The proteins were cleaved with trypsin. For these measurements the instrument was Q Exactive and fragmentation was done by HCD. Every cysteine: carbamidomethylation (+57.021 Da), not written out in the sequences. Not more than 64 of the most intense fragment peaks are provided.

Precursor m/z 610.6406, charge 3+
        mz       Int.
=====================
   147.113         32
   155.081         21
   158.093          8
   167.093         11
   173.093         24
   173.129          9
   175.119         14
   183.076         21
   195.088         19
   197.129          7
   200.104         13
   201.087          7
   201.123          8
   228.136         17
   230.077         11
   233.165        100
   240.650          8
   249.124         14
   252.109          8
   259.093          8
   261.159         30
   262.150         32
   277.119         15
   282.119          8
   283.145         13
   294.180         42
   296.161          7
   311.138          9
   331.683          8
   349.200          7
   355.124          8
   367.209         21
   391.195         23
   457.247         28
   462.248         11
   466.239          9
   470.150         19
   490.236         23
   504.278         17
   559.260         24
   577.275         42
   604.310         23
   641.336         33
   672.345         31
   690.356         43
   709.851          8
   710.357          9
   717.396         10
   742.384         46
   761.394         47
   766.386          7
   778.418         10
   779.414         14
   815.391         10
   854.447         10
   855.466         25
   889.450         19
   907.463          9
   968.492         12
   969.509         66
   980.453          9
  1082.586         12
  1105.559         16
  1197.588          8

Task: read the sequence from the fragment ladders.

The uncharged mass of the precursor at m/z 610.6406 (3+) is 1828.900 Da.

The y-ion series, read from the C-terminus, with a start of 19.018 (water plus a proton):
y1 175.119: +156.101 = R
y2 262.150: +87.031 = S
y3 391.195: +129.045 = E
y4 504.278: +113.083 = L/I
y5 641.336: +137.058 = H
y6 742.384: +101.048 = T
y7 855.466: +113.082 = L/I
y8 969.509: +114.043 = N
y9 1082.586: +113.077 = L/I
From the end of the y ladder to the whole peptide (MH+): 747.32 = an unread stretch

Result: <747.32>LNLTHLESR, incomplete where a mass is shown. L stands for leucine or isoleucine, which have the same mass.

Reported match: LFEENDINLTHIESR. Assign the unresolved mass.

747.32 Da is LFEEND, whose residues add up to 747.308.
The whole peptide comes to 1828.896 Da, against 1828.900 measured.

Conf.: 99%
Ion assignments: a2 (233.165), y8 (969.509), y6 (742.384), y5 (641.336), y2 (262.150), b2 (261.159), y7 (855.466), y3 (391.195), y4 (504.278), y1 (175.119), y9 (1082.586), int. NLTH (466.239), y1-NH3 (158.093)